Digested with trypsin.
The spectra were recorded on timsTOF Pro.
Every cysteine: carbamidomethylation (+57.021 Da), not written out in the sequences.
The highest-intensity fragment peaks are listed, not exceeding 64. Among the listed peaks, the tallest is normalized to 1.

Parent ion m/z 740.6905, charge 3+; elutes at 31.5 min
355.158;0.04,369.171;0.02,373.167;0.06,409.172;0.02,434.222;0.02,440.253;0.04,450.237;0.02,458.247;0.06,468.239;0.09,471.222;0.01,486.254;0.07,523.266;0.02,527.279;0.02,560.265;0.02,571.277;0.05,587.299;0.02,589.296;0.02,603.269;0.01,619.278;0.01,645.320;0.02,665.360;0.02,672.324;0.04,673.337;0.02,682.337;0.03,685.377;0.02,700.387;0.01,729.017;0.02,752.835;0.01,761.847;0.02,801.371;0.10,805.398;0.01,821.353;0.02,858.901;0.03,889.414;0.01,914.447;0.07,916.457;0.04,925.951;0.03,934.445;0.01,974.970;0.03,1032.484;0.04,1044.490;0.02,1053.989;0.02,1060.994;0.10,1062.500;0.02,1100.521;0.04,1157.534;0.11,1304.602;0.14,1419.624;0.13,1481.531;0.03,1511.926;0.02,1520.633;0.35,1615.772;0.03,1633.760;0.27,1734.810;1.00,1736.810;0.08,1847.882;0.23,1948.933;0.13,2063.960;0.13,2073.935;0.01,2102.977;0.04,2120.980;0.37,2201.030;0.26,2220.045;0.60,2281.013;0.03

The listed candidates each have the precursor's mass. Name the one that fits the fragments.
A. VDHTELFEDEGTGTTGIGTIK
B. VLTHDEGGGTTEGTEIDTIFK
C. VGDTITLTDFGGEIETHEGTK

Option C: VGDTITLTDFGGEIETHEGTK. b and y ions with a match: 3 for A, 3 for B and 24 for C.

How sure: secure
Labelled peaks: 434.222 y4 | 571.277 y5 | 672.324 y6 | 801.371 y7 | 914.447 y8 | 1100.521 y10 | 1157.534 y11 | 1304.602 y12 | 1419.624 y13 | 1633.760 y15 | 1734.810 y16 | 1847.882 y17 | 1948.933 y18 | 974.970 y18^2+ | 2063.960 y19 | 1032.484 y19^2+ | 2120.980 y20 | 1060.994 y20^2+ | 373.167 b4 | 486.254 b5 | 587.299 b6 | 700.387 b7 | 916.457 b9 | 2073.935 b20 | 858.901 y16-H2O^2+ | 2102.977 y20-H2O | 355.158 b4-H2O | 468.239 b5-H2O | 2220.045 parent